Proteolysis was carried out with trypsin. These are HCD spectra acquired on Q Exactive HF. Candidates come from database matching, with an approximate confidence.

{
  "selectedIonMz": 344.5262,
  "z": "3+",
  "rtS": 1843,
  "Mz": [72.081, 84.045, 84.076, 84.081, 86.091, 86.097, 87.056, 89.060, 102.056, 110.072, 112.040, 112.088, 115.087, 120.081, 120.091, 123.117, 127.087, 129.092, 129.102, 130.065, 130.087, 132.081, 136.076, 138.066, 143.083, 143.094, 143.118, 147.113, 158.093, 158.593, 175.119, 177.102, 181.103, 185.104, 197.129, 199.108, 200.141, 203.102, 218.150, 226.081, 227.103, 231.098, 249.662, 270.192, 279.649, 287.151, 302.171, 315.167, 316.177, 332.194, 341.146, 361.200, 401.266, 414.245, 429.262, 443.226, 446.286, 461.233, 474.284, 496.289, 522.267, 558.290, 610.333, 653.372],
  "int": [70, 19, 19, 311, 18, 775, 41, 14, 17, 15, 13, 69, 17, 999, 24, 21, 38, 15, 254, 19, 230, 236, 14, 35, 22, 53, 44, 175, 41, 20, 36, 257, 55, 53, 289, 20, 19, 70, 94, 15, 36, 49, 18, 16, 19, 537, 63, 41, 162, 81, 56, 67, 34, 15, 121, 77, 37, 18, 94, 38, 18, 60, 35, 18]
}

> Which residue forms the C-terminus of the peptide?
K (lysine).

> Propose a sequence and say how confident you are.
#1 [+57.0215]-FRLPENAK | 85%

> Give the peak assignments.
120.081 [immonium F]; 86.097 [immonium L/I]; 84.081 [immonium K-NH3]; 177.102 [a1]; 129.102 [y1-H2O]; 130.087 [y1-NH3]; 147.113 [y1]; 218.150 [y2]; 474.284 [b3]; 332.194 [y3]; 443.226 [y4-H2O]; 112.088 [immonium R-NH3]; 361.200 [b2]; 558.290 [y5]; 341.146 [int(PEN)]; 181.103 [b2²⁺]; 315.167 [y3-NH3]; 87.056 [immonium N]; 496.289 [int(RLPE)]; 446.286 [a3]; 227.103 [int(PE)]; 199.108 [int(PE-CO)]; 279.649 [y5²⁺]; 200.141 [y2-H2O]; 84.045 [immonium E-H2O]; 461.233 [y4]; 653.372 [y6-H2O]; 102.056 [immonium E]; 270.192 [int(RL)]; 414.245 [y7²⁺]